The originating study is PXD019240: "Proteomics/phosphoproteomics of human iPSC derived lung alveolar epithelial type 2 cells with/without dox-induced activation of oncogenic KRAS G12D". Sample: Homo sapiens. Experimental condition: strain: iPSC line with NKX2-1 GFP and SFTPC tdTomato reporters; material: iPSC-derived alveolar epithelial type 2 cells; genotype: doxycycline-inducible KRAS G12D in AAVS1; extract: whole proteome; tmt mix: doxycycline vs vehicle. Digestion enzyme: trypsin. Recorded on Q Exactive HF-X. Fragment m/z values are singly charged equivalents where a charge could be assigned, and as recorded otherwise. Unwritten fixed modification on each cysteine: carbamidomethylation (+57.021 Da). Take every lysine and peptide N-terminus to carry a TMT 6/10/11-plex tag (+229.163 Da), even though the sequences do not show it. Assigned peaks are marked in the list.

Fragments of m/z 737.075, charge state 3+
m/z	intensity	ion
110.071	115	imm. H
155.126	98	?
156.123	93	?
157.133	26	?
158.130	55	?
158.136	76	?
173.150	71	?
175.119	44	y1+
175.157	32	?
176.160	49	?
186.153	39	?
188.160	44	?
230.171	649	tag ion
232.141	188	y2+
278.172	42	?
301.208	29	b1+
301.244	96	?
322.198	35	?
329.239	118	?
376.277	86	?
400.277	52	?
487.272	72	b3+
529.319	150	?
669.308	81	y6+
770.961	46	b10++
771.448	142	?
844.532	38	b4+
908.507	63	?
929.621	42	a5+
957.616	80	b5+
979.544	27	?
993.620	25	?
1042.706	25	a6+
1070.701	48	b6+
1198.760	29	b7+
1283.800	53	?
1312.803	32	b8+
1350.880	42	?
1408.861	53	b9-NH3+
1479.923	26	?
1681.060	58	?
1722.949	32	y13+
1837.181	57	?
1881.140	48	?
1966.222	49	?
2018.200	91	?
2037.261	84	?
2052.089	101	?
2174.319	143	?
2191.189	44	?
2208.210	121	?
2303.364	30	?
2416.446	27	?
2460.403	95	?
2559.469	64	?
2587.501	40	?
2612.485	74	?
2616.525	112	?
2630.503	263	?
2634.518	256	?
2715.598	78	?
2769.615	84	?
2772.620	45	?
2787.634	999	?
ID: AADKLIQNLDANHDGR
Probability correct: 90%
Competing matches: none
Modifications: only the fixed ones | Molecular formula: C88[13C]8H159N27[15N]2O30 | Calculated mass: 2208.2017 Da | Cleavages seen: 10 of 15 | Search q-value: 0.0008 | From protein: Protein S100-A16 (S100A16, Q96FQ6) | Location: 58-73 | Measured neutral mass: 2208.203 Da